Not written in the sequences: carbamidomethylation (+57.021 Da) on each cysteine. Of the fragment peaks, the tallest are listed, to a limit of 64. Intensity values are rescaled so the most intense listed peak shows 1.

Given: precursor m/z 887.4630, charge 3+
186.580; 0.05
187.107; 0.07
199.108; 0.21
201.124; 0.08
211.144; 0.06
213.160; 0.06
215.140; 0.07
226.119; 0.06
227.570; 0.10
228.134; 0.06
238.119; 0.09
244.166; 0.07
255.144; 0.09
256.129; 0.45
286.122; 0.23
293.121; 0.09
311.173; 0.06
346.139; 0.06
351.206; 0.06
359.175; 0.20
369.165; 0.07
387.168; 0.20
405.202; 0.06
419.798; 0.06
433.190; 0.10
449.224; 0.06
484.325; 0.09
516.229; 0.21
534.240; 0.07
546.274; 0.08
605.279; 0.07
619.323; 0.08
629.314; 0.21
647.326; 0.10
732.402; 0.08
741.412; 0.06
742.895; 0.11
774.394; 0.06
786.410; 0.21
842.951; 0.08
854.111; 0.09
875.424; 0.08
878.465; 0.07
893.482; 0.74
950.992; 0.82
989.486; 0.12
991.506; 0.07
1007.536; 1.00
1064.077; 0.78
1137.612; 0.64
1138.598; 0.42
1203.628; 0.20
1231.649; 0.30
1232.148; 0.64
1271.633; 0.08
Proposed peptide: TPGMFLLDTLSPAFRDEVGEVLPR
Confidence: good
Other candidates: none close
Modifications: none
Elemental formula: C120H190N30O36S
Theoretical neutral mass: 2659.3680 Da
Precursor mass error: -0.3 ppm
Explained intensity: 80%
Bonds covered: 11 of 23
Protein's organism: Myxococcus xanthus
Precursor neutral mass: 2659.367 Da
Identified fragments:
  484.325 y4
  742.895 y13++
  786.410 y14++
  842.951 y15++
  893.482 y16++
  950.992 y17++
  1007.536 y18++
  1064.077 y19++
  1137.612 y20++
  1231.649 y22++
  199.108 b2
  256.129 b3
  387.168 b4
  534.240 b5
  647.326 b6
  875.424 b8
  255.144 y2-NH3
  1271.633 y23-NH3++
  238.119 b3-H2O
  369.165 b4-H2O
  516.229 b5-H2O
  629.314 b6-H2O
  228.134 a3
  359.175 a4
  201.124 internal-LS
  211.144 internal-LP
  213.160 internal-VL
  215.140 internal-TL
  286.122 internal-PGM
  433.190 internal-PGMF
  449.224 internal-GMFL
  546.274 internal-PGMFL
  1232.148 y22++ isotope

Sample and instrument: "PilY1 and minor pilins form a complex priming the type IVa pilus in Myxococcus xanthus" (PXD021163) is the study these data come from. Taxon: Myxococcus xanthus DK 1622. Digest: trypsin. Spectra from Q Exactive.